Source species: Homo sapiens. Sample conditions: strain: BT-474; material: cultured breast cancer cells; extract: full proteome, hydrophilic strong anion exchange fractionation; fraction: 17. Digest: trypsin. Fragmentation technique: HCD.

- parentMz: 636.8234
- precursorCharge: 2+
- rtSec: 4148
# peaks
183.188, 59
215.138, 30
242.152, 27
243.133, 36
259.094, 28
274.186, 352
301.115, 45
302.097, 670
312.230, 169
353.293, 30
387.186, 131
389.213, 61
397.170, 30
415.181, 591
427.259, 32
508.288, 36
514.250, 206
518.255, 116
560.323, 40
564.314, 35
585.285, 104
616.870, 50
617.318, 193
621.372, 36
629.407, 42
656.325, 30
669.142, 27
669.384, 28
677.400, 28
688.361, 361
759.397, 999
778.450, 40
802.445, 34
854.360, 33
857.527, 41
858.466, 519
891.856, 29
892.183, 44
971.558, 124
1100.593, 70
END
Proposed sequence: (+43.01)-EELVAAVEDVR - 0.99
Mods: carbamylation on the N-terminus | Theoretical neutral mass: 1271.6357 Da | Error: -2.7 ppm | Bonds covered: 9 of 10 | Neutral mass: 1271.632 Da | Stretches of unproven order: V10-R11
Fragment ions: [(215.138, "int. EL-CO"), (242.152, "int. VAA"), (243.133, "int. EL"), (274.186, "y2"), (302.097, "b2"), (387.186, "a3"), (389.213, "y3"), (397.170, "b3-H2O"), (415.181, "b3"), (514.250, "b4"), (518.255, "y4"), (585.285, "b5"), (617.318, "y5"), (656.325, "b6"), (688.361, "y6"), (759.397, "y7"), (858.466, "y8"), (971.558, "y9"), (1100.593, "y10")]